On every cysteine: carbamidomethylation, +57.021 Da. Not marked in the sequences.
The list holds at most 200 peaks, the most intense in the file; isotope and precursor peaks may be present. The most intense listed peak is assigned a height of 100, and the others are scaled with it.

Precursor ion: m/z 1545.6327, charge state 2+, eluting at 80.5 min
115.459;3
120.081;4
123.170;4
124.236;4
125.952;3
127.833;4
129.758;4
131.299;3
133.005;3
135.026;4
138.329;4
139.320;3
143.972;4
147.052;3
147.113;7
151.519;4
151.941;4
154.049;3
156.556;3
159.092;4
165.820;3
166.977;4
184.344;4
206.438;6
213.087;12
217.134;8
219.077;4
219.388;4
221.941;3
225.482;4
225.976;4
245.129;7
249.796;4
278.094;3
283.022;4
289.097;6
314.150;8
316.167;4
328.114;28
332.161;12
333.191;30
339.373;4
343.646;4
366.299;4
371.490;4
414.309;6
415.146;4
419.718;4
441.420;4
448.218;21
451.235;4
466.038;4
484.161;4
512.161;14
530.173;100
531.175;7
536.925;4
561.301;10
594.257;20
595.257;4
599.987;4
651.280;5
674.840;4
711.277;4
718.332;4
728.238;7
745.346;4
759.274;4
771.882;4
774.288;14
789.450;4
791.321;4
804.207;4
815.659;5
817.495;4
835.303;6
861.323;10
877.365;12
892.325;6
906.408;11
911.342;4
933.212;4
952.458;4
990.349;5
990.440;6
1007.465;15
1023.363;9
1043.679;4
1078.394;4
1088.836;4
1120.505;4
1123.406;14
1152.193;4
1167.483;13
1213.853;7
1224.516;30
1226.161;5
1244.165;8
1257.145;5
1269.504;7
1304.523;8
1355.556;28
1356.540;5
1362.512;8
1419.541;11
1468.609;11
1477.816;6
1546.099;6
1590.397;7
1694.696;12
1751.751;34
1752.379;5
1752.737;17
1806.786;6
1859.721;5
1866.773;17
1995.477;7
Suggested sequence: SEPDDSDPFSFDGPEIMGCTGCQIDWK [90%]
Modifications: only the fixed ones
Matched intensity: 49%
Backbone bonds with an ion: 13 of 26
Taxon: Homo sapiens
Neutral mass: 3089.251 Da
Order not shown by the fragments: S1-F9, S10-D12, P14-E15, G21-Q23
Assignments: 120.081 (imm. F), 147.113 (y1+), 159.092 (imm. W), 314.150 (internal PFS-H2O), 316.167 (y2-NH3+), 328.114 (internal PDD), 332.161 (internal PFS), 333.191 (y2+), 415.146 (internal PDDS), 448.218 (y3+), 530.173 (internal PDDSD), 531.175 (internal PDDSD isotope), 561.301 (y4+), 594.257 (internal PFSFD), 595.257 (internal PFSFD isotope), 651.280 (internal PFSFDG), 728.238 (b7-H2O+), 906.408 (y7+), 990.349 (b9+), 990.440 (y8-NH3+), 1007.465 (y8+), 1167.483 (y9+), 1224.516 (y10+), 1355.556 (y11+), 1468.609 (y12+), 1694.696 (y14+), 1751.751 (y15+), 1866.773 (b17+)

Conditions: Origin (species): Homo sapiens. Recorded for this sample: clinical group: histologically normal; time: adult; material: retina; extract: basic reversed-phase peptide fractionation; method: basic reversed-phase fractionation, LTQ Orbitrap Elite; fraction: 09. Proteins were digested with trypsin. Fragmentation was done with HCD.